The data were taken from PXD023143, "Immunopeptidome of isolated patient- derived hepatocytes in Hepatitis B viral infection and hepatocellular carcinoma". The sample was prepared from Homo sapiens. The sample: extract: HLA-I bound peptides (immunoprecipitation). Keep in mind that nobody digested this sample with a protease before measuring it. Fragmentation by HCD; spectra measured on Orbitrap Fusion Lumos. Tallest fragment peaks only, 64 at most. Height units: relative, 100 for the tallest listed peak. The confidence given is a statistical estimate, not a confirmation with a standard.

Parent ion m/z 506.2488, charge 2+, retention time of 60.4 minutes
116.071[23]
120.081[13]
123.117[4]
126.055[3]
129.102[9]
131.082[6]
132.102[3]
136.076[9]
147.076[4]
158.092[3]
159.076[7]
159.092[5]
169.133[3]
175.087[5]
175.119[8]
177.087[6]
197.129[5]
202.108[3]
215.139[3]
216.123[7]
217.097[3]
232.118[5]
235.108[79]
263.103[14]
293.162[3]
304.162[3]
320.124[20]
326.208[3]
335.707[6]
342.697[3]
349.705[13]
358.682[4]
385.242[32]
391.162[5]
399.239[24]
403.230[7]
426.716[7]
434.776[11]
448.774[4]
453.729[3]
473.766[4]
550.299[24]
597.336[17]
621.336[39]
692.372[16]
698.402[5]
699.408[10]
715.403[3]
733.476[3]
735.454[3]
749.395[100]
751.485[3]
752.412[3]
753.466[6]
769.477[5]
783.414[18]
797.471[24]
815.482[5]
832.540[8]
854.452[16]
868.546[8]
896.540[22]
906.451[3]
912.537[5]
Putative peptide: DFGAAFVER
Assignment confidence: confident, 99%
PTMs: none; Chemical formula: C46H66N12O14; Theoretical neutral mass: 1010.4821 Da; Share of listed intensity explained: 46%; Cleavages seen: 7 of 8; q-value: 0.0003; Order not fixed by the main ion series: D1-F2
Assigned peaks: 120.081 (imm. F), 158.092 (y1-NH3+), 175.119 (y1+), 235.108 (a2+), 263.103 (b2+), 304.162 (y2+), 320.124 (b3+), 391.162 (b4+), 403.230 (y3+), 550.299 (y4+), 621.336 (y5+), 692.372 (y6+), 749.395 (y7+)